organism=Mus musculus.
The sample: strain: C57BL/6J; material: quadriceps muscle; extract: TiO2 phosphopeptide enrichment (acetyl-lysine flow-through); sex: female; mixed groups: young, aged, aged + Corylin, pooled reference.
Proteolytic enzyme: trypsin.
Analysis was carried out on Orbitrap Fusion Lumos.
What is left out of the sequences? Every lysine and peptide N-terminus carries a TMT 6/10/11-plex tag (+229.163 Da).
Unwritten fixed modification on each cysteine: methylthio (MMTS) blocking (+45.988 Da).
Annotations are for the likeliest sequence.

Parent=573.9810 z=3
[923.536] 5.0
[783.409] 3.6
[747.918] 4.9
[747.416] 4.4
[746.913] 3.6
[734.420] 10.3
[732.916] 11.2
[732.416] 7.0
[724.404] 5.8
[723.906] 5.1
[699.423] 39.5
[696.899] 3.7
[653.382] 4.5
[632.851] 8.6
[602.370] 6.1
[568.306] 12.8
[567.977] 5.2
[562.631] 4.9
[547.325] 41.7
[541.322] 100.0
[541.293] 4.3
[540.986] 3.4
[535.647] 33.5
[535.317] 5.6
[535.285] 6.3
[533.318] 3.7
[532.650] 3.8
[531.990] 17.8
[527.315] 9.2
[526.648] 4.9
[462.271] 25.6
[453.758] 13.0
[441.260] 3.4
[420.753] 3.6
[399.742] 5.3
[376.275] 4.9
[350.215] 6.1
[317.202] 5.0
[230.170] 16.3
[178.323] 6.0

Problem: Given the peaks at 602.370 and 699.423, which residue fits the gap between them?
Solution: The gap equals 97.053 and corresponds to proline (P), which has a residue mass of 97.053.

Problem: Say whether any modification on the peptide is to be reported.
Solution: Yes. Modification entry: phosphorylation on T7.

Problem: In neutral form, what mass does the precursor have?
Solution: It comes to 1718.921 Da, via (m/z − 1.00728) × 3.

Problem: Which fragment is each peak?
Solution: 230.170 (intact tag); 317.202 (b1); 350.215 (y4++); 376.275 (y1); 420.753 (b6++); 462.271 (b7-H3PO4++); 541.322 (parent-H3PO4+++); 567.977 (parent-H2O+++); 568.306 (parent-NH3+++); 602.370 (y3); 653.382 (y10-H3PO4++); 699.423 (y4); 923.536 (b7-H3PO4)

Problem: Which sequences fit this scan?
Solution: SPGGRRT(+79.97)PPEK, probability 99%